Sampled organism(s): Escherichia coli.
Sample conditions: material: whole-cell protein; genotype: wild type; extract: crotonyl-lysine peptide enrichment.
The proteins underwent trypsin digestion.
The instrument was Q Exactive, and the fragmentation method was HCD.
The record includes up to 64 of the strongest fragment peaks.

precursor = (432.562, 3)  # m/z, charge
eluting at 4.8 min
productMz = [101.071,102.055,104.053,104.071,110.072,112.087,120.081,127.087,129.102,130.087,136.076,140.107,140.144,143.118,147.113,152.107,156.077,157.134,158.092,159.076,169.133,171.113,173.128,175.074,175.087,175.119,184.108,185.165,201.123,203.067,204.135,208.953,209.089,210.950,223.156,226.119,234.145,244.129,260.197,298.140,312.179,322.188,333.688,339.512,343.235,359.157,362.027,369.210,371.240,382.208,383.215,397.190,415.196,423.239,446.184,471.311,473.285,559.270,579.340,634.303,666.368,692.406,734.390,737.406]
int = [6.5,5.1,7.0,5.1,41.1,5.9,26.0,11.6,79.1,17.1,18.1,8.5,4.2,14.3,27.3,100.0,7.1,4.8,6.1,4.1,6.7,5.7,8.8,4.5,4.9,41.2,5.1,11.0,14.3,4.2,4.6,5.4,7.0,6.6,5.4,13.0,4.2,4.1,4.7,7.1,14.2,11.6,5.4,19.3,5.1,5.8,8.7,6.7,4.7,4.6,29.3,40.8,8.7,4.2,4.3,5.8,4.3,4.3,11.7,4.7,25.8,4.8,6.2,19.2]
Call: DKDSLASK[Crotonyl]AHR 98%
Modified residues: crotonylation on K8
Molecular formula: C54H90N18O19
Explained intensity: 29%
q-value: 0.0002
Taxon: Escherichia coli
Measured neutral mass: 1294.664 Da
Peak assignments: {"Imm-H": 110.072, "Imm-R-NH3": 112.087, "y1-NH3": 158.092, "y1": 175.119, "b2-H2O": 226.119, "b2": 244.129, "y2": 312.179, "y5++": 333.688, "b3": 359.157, "y6++": 369.210, "y3": 383.215, "b4": 446.184, "b5": 559.270, "y4": 579.340, "y5": 666.368, "y6": 737.406}